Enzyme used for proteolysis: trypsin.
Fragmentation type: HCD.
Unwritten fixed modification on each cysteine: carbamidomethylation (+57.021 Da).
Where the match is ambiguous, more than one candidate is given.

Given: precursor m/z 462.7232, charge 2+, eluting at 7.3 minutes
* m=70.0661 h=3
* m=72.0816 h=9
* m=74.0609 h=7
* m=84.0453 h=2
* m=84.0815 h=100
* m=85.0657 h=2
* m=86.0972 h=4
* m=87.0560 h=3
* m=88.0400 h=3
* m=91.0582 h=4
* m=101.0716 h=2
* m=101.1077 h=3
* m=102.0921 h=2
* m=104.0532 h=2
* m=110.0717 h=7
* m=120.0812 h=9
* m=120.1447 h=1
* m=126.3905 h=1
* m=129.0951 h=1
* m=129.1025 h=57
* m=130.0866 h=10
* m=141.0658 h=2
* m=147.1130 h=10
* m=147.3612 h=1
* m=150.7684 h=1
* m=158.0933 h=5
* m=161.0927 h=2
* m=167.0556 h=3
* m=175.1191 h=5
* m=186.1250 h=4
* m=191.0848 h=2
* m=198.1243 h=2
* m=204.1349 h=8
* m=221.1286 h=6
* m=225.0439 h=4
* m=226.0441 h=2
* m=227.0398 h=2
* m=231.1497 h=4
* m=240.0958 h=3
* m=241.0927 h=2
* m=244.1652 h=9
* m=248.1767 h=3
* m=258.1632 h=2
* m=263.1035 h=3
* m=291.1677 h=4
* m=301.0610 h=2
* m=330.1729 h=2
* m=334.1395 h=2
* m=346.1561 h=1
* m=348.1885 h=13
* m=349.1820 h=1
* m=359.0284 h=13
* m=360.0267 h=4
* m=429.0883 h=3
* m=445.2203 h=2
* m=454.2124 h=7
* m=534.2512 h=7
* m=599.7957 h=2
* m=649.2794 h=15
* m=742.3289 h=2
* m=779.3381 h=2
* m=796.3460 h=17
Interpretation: KFDADGSGK
Certainty: fairly high, 90%
Modified residues: none; Mass error: -3.3 ppm; Intensity explained: 65%; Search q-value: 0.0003; Neutral mass: 923.432 Da; Order taken from the database: A4-D5
Ions assigned: {"147.1130": "y(1)", "204.1349": "y(2)", "291.1677": "y(3)", "348.1885": "y(4)", "534.2512": "y(6)", "649.2794": "y(7)", "796.3460": "y(8)", "129.1025": "y(1)-H2O", "130.0866": "y(1)-NH3", "186.1250": "y(2)-H2O", "258.1632": "b(2)-H2O", "101.1077": "a(1)", "248.1767": "a(2)", "454.2124": "precursor-NH3(2+)", "334.1395": "internal FDA", "84.0815": "imm. K-NH3", "88.0400": "imm. D", "120.0812": "imm. F"}